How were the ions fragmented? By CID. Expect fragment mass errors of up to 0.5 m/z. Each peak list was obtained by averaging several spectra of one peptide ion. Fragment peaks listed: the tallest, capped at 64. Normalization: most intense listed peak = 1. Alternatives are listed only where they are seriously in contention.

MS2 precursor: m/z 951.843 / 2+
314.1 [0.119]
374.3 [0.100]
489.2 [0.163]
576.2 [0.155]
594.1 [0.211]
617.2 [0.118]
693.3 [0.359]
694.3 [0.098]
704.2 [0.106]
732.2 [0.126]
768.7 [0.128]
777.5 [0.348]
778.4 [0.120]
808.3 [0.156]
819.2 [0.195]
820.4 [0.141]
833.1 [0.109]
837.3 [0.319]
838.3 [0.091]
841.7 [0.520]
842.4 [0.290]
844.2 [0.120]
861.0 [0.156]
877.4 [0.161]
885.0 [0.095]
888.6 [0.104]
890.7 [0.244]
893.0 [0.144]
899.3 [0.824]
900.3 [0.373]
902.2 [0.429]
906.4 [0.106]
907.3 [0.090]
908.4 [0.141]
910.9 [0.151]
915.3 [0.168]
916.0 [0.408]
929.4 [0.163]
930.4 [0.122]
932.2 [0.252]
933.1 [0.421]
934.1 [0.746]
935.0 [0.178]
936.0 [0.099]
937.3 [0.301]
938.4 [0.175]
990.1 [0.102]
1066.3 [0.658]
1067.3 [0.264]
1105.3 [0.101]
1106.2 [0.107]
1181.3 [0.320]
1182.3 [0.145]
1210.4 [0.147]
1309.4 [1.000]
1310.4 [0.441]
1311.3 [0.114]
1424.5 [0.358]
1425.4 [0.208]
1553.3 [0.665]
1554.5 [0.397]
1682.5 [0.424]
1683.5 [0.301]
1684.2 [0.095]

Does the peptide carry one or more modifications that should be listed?
Yes. Modification entry: cyclisation to pyroglutamate on Q1.

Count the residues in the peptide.
The peptide is 16 residues long.

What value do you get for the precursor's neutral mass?
Taking the proton mass 1.00728 off the m/z and then multiplying by 2 gives 1901.671 Da.

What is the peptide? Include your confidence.
Q(pyro)AHFPEDEEDQDEEDS - 0.99

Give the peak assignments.
  594.1 y5
  837.3 y7 +DQ
  1210.4 y10 +DEE
  861.0 y14²⁺
  693.3 b6
  808.3 b7 +D
  937.3 b8 +E
  1066.3 b9 +E
  1181.3 b10 +D
  1309.4 b11 +Q
  1424.5 b12 +D
  777.5 b13²⁺ +E
  1682.5 b14 +E
  841.7 b14²⁺
  899.3 b15²⁺ +D
  704.2 y6-H2O
  819.2 y7-H2O
  694.3 b6+i
  838.3 y7+i
  938.4 b8+i
  1067.3 b9+i
  1182.3 b10+i
  1310.4 b11+i
  1425.4 b12+i
  1683.5 b14+i

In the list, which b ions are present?
b6, b7, b8, b9, b10, b11, b12, b13, b14 and b15.

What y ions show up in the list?
y5, y7, y10 and y14.

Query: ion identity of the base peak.
The peak at m/z 1309.4 belongs to b11, i.e. the first 11 residues (QAHFPEDEEDQ), charge 1+.